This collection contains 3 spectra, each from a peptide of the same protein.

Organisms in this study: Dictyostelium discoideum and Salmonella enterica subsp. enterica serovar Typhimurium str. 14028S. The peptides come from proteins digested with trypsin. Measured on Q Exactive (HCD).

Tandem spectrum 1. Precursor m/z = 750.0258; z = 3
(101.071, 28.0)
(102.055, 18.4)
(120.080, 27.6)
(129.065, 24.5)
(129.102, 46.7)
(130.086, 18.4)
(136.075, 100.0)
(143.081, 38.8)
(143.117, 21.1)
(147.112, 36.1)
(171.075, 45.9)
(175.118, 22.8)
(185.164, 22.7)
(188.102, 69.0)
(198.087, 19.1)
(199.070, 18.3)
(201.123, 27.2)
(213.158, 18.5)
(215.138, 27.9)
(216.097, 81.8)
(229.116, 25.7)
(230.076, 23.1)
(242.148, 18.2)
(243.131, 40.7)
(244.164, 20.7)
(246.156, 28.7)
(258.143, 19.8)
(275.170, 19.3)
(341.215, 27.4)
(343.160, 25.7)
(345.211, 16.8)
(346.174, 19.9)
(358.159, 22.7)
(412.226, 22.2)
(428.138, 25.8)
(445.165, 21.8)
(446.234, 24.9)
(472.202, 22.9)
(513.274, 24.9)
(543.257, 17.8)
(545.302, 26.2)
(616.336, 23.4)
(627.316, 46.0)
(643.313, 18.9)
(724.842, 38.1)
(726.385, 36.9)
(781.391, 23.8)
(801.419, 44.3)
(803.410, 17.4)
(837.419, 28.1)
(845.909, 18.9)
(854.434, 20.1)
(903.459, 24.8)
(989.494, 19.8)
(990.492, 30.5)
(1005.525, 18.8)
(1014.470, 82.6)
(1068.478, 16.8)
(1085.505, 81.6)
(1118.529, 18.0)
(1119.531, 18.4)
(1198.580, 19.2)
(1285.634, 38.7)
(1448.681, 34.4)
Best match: NTNDIEIYSLAC[Carbamidomethyl]QVNTHQK
Confidence in the match: 99%
Marked peaks:
imm Q 101.071
imm E 102.055
y1-H2O 129.102
y1-NH3 130.086
imm Y 136.075
y1 147.112
a2 188.102
b2-H2O 198.087
b2-NH3 199.070
internal SL 201.123
internal IE-CO 215.138
b2 216.097
internal DI 229.116
internal ND 230.076
internal IE 243.131
y2-NH3 258.143
y2 275.170
internal NDI 343.160
internal DIE 358.159
y3 412.226
b4-NH3 428.138
b4 445.165
internal NDIE 472.202
y4 513.274
y9²⁺ 543.257
y5 627.316
y11²⁺ 643.313
y12²⁺ 724.842
y6 726.385
y13²⁺ 781.391
y7-NH3 837.419
y14²⁺ 845.909
y7 854.434
y8 1014.470
y9-NH3 1068.478
y9 1085.505
y10 1198.580
y11 1285.634
y12 1448.681

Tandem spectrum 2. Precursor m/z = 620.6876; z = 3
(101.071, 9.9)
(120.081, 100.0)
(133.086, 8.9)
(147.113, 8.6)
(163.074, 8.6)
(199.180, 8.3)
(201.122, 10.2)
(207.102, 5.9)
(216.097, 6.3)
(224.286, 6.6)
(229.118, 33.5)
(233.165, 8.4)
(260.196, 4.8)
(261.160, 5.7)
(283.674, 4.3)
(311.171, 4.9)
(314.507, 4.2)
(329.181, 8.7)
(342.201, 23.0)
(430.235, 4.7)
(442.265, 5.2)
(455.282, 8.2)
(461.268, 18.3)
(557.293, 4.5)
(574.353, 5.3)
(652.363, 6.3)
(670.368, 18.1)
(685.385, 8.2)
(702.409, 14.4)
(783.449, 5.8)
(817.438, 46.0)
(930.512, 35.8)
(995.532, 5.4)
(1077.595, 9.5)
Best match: VEILSQLFLDQLNSLK
Confidence in the match: 99%
Marked peaks:
imm Q 101.071
imm F 120.081
y1 147.113
a2 201.122
internal SQ 216.097
b2 229.118
internal LF-CO 233.165
y2 260.196
internal LF 261.160
internal LSQ-H2O 311.171
internal LSQ 329.181
b3 342.201
internal ILSQ 442.265
b4 455.282
y4 461.268
y5 574.353
b6-H2O 652.363
b6 670.368
y6-NH3 685.385
y6 702.409
b7 783.449
y7 817.438
b8 930.512
y9 1077.595

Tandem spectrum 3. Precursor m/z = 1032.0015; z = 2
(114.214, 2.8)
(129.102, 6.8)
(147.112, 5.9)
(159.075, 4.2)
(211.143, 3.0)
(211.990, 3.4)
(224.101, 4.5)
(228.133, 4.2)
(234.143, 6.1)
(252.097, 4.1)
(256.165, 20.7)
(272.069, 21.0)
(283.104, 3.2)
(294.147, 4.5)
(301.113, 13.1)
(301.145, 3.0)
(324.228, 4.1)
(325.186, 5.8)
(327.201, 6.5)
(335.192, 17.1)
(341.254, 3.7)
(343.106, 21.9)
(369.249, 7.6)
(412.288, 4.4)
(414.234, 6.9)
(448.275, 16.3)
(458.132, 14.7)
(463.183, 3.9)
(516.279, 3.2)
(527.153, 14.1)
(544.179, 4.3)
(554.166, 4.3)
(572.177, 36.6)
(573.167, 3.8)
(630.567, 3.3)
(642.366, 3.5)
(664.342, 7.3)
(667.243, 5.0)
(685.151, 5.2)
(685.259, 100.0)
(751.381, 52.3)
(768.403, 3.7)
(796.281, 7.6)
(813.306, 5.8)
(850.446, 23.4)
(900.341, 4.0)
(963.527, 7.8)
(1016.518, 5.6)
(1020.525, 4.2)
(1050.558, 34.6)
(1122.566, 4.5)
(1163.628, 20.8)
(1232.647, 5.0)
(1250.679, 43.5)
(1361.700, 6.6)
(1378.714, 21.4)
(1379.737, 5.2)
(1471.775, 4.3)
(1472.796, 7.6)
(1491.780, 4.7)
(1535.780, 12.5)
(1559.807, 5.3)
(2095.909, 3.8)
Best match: [Gln->pyro-Glu]-QC[Carbamidomethyl]ADNLQSLSLVSSELTSK
Confidence in the match: 99%
Marked peaks:
y1-H2O 129.102
y1 147.112
internal NL 228.133
y2 234.143
b2 272.069
internal ADN 301.113
y3 335.192
b3 343.106
y4 448.275
b4 458.132
a5 544.179
b5-H2O 554.166
b5 572.177
y6 664.342
b6-H2O 667.243
b6 685.259
y7 751.381
b7-NH3 796.281
b7 813.306
y8 850.446
b8 900.341
y9 963.527
y10 1050.558
y12 1250.679
y13-NH3 1361.700

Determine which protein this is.
Tetratricopeptide-like helical domain-containing protein (DDB_G0275075, Q869X1, Dictyostelium discoideum).

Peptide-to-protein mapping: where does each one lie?
VEILSQLFLDQLNSLK (347-362), NTNDIEIYSLACQVNTHQK (644-662), QCADNLQSLSLVSSELTSK (775-793).

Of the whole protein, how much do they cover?
The coverage comes to 54 of 814 residues, or 7%.